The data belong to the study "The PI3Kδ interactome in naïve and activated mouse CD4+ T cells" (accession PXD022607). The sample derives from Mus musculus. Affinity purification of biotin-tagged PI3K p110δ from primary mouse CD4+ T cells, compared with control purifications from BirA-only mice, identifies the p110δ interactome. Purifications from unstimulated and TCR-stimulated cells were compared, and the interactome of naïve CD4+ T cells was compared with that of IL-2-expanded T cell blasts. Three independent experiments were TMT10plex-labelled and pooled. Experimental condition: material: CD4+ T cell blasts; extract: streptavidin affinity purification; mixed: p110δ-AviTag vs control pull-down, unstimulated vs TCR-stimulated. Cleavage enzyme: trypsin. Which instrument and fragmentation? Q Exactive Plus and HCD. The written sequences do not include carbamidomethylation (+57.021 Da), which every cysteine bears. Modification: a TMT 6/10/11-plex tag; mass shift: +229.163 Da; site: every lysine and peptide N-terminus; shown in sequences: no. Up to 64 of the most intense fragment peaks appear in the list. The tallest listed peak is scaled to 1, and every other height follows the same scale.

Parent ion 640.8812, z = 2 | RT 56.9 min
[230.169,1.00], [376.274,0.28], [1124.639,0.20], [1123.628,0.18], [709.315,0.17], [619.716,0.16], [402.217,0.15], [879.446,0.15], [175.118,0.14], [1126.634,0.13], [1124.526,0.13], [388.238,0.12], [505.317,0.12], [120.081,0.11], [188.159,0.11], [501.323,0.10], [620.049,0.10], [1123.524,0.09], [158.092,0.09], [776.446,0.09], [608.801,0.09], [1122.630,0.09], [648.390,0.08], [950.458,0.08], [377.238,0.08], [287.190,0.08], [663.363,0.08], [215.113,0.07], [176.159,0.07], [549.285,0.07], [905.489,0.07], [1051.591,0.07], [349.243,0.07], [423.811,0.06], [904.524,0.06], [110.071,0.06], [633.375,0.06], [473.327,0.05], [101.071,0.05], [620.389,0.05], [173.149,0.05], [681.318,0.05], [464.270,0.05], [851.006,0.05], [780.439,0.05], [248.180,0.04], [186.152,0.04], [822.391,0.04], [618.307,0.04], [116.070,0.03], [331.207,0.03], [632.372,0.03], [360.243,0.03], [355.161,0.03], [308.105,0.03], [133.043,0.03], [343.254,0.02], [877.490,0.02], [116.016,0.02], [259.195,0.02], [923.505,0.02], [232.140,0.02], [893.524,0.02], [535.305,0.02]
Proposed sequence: GTLFQEK, 99%
Theoretical neutral mass: 1279.7542 Da
Order not shown by the fragments: none
Peak labels: 101.071 -> immonium Q; 120.081 -> immonium F; 230.169 -> cleaved tag; 259.195 -> a1; 287.190 -> b1; 360.243 -> a2; 376.274 -> y1; 388.238 -> b2; 473.327 -> a3; 501.323 -> b3; 505.317 -> y2; 632.372 -> parent-NH3^2; 633.375 -> y3; 648.390 -> b4; 776.446 -> b5; 780.439 -> y4; 877.490 -> a6; 893.524 -> y5; 905.489 -> b6